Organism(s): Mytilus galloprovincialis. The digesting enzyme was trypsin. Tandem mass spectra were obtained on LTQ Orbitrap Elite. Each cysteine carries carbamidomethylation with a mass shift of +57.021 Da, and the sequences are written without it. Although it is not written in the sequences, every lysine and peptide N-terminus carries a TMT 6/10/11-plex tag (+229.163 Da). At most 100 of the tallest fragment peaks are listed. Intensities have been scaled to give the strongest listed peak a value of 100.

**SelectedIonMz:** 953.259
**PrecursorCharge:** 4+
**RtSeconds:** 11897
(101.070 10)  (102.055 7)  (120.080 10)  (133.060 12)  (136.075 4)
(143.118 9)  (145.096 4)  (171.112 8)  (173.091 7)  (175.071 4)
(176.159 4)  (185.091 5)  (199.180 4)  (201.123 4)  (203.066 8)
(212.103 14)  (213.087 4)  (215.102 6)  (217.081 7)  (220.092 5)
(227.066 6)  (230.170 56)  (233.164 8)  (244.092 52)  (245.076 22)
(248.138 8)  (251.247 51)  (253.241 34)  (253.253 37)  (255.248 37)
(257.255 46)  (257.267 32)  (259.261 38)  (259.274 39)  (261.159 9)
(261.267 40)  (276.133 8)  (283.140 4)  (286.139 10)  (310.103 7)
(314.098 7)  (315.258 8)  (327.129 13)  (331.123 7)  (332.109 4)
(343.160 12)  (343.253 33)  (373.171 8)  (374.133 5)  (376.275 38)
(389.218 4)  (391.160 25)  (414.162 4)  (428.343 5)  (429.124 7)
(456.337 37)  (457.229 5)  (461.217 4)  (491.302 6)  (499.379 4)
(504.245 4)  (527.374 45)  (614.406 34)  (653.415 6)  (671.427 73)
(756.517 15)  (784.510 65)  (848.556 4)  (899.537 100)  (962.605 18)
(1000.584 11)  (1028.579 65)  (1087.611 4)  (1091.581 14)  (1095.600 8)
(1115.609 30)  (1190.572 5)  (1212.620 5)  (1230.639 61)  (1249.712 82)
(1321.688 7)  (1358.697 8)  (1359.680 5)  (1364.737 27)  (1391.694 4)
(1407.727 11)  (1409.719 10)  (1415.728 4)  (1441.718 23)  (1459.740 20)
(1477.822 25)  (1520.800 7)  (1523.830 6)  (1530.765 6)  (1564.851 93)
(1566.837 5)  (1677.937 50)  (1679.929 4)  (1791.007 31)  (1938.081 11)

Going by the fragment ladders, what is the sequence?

Charge 4+ and m/z 953.259 put the neutral mass of the precursor at 3809.007 Da.

The y-ion series, read from the C-terminus, with a start of 19.018 (water plus a proton):
y1 376.275: +357.257 = K(+229.16)
y2 491.302: +115.027 = D
y3 848.556: +357.254 = K(+229.16)
y4 962.605: +114.049 = N
y? 1249.712: +287.107 = a mass that would fit T + W
y? 1364.737: +115.025 = D
y? 1477.822: +113.085 = L/I
y? 1564.851: +87.029 = S
y? 1677.937: +113.086 = L/I
y? 1791.007: +113.070 = L/I
y? 1938.081: +147.074 = F
From the last y ion up to MH+: 1871.93 = residues not identified by this step

b-ion series, N-terminus onward, starting at 1.007 (a proton):
b1 343.253: +342.246 = L/I with the terminal +229.16
b2 456.337: +113.084 = L/I
b3 527.374: +71.037 = A
b4 614.406: +87.032 = S
b5 671.427: +57.021 = G
b6 784.510: +113.083 = L/I
b7 899.537: +115.027 = D
b8 1028.579: +129.042 = E
b9 1115.609: +87.030 = S
b10 1230.639: +115.030 = D
b11 1358.697: +128.058 = Q
b12 1459.740: +101.043 = T

The complement of y 1938.081 lies 413.20 from b 1459.740: residues not identified by this step

From these steps alone: LLASGLDESDQT[gap 413.20]FLLSLD[gap 287.107]NKDK. L = Leu or Ile.

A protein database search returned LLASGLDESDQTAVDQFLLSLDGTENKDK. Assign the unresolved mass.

AVDQ accounts for the 413.20 gap (calc. 413.191).
GTE accounts for the 287.107 gap (calc. 287.112).
The whole peptide comes to 3809.019 Da, against 3809.007 measured.

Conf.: 99%
Ions assigned:
376.275  y1
491.302  y2
848.556  y3
962.605  y4
1249.712  y7
1364.737  y8
1477.822  y9
1564.851  y10
1677.937  y11
1791.007  y12
1938.081  y13
343.253  b1
456.337  b2
527.374  b3
614.406  b4
671.427  b5
784.510  b6
899.537  b7
1028.579  b8
1115.609  b9
1230.639  b10
1358.697  b11
1459.740  b12
653.415  b5-H2O
1212.620  b10-H2O
315.258  a1
428.343  a2
499.379  a3
756.517  a6
1000.584  a8
1087.611  a9
143.118  int(GL-CO)
145.096  int(TA-CO)
171.112  int(GL)
173.091  int(TA)
175.071  int(SD-CO)
201.123  int(LS)
203.066  int(SD)
215.102  int(VD)
217.081  int(ES)
227.066  int(DE-H2O)
233.164  int(FL-CO)
244.092  int(DQ)
245.076  int(DE)
248.138  int(QF-CO)
261.159  int(FL)
276.133  int(QF)
286.139  int(GLD)
314.098  int(DES-H2O)
331.123  int(SDQ)
332.109  int(DES)
343.160  int(VDQ)
373.171  int(SGLD)
389.218  int(QFL)
391.160  int(DQF)
504.245  int(DQFL)
101.070  immonium Q
102.055  immonium E
120.080  immonium F
230.170  tag ion